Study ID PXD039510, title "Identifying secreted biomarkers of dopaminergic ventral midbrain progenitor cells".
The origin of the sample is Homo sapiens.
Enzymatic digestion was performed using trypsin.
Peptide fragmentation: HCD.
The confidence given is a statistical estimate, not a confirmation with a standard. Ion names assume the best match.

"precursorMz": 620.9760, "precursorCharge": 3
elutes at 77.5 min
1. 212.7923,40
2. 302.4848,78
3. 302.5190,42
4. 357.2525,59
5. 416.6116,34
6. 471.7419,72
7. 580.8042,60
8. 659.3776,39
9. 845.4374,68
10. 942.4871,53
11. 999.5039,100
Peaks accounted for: 357.2525 y3, 659.3776 y6, 845.4374 y8, 942.4871 y9, 471.7419 y9^2, 999.5039 y10
Candidate: VVAYNEWGPGESSQPIK
Assignment confidence: good, 90%
Mods: none
Error: +0.4 ppm
Protein: Netrin receptor DCC (DCC, P43146)
Position in protein: 502-518
Species: Homo sapiens
Neutral mass: 1859.906 Da
Order taken from the database: V1-W7, G10-E11, S12-Q14, P15-K17